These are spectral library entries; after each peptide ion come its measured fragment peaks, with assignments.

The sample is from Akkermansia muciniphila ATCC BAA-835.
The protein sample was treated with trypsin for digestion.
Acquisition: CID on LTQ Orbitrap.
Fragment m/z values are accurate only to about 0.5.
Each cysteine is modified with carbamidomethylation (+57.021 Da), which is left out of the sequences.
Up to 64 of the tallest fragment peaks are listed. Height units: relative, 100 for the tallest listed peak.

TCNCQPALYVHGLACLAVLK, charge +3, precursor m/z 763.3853
261.88 6 = b2+ / 393.16 4 / 508.02 3 / 536.18 7 = b4+ / 546.40 3 /
556.35 3 / 567.34 3 / 569.89 3 / 589.99 4 / 611.98 4 /
623.05 3 / 635.18 4 / 646.49 3 / 647.43 4 / 658.66 4 /
663.58 6 / 664.26 7 / 672.26 21 = y12++ / 672.88 14 / 676.33 4 /
677.41 3 / 681.18 3 / 704.60 3 / 719.23 3 / 723.81 5 /
727.23 12 / 728.93 4 = y13++ / 729.62 13 / 730.30 3 / 739.60 3 /
743.23 6 = b6-H2O+ / 746.21 6 / 749.28 4 / 751.68 7 / 774.39 5 = y7+ /
812.76 69 = y15++ / 813.57 23 / 842.44 4 / 848.81 3 / 868.37 15 = y16-NH3++ or y16-H2O++ /
876.91 11 = y16++ / 877.57 4 / 887.37 4 = y8+ / 928.38 3 = b8-NH3+ / 929.65 3 /
944.43 13 = y9+ / 945.37 9 / 946.44 3 / 948.33 9 / 952.55 5 /
956.94 40 = y17++ / 957.79 5 / 965.18 3 / 988.58 4 / 1005.30 18 /
1013.94 100 = y18++ / 1014.62 51 / 1015.54 3 / 1071.85 8 = b19++ / 1081.25 14 /
1099.24 9 / 1099.85 5 / 1107.59 4 / 1180.33 3
Probability correct: 0.99

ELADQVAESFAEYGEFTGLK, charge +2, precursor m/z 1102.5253
538.86 11 / 565.44 9 / 638.04 21 = b6-H2O+ / 638.95 9 / 655.85 12 /
694.61 10 / 709.04 26 = b7-H2O+ / 727.08 15 = b7+ / 751.28 59 = y7+ / 752.46 14 = y7+ M+1 /
838.05 18 = b8-H2O+ / 839.11 9 / 856.11 35 = b8+ / 857.30 14 = b8+ M+1 / 913.66 12 /
914.38 67 = y8+ / 915.40 30 = y8+ M+1 / 925.11 17 = b9-H2O+ / 943.05 21 = b9+ / 943.96 12 = b9+ M+1 /
1043.21 51 = y9+ / 1044.15 17 = y9+ M+1 / 1055.11 15 / 1070.03 15 / 1072.11 23 /
1075.76 25 / 1084.31 17 / 1085.10 11 / 1090.02 20 / 1114.35 25 = y10+ /
1142.70 13 / 1161.10 21 / 1162.14 14 / 1238.59 13 / 1261.31 47 = y11+ /
1262.33 13 = y11+ M+1 / 1272.11 12 / 1273.73 18 / 1290.33 67 = b12+ / 1291.34 23 = b12+ M+1 /
1325.38 13 / 1330.83 10 / 1338.45 11 / 1348.38 100 = y12+ / 1349.27 34 = y12+ M+1 /
1359.29 15 / 1416.83 19 / 1435.20 16 / 1453.06 44 / 1454.31 20 /
1477.38 63 = y13+ / 1478.44 22 = y13+ M+1 / 1530.45 10 = y14-H2O+ / 1547.88 15 / 1548.50 72 = y14+ /
1549.34 35 = y14+ M+1 / 1639.37 16 = b15+ / 1640.29 13 = b15+ M+1 / 1647.36 15 / 1648.20 9 /
1786.41 16 = b16+ / 1869.71 9 / 1887.25 15 / 1888.43 22
Probability correct: 0.99

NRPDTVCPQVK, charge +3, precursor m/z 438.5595
236.12 4 / 258.13 3 / 316.15 15 = y5++ / 319.17 10 / 327.51 6 /
328.13 22 / 333.05 36 = b6-H2O++ / 334.02 6 / 341.99 49 = b6++ / 344.72 4 /
352.70 3 / 367.75 4 / 395.60 5 / 398.86 7 / 402.43 6 /
403.36 6 / 405.75 5 / 406.76 3 / 408.00 6 / 409.11 16 /
410.02 6 / 411.60 20 / 412.95 32 / 415.51 5 / 416.42 20 = y7++ /
417.54 10 / 419.49 9 / 420.46 10 / 422.17 42 = b7++ / 422.86 7 /
423.77 5 / 424.56 4 / 425.29 14 / 426.45 6 / 428.57 25 /
429.47 23 / 430.50 4 / 431.78 7 / 465.13 4 / 468.14 4 /
471.21 34 = y4+ / 478.43 5 / 483.34 3 / 494.36 4 / 498.04 6 /
502.63 8 / 509.73 6 / 513.43 6 / 514.24 12 / 518.95 7 /
522.19 4 / 540.63 4 / 542.74 6 / 544.82 4 / 547.16 5 /
548.00 11 / 550.43 10 / 562.90 5 / 566.25 11 = b5-H2O+ / 584.04 49 = b5+ or b10++ /
631.19 100 = y5+ / 665.23 4 / 683.21 16 = b6+ / 704.06 3
Probability correct: 0.99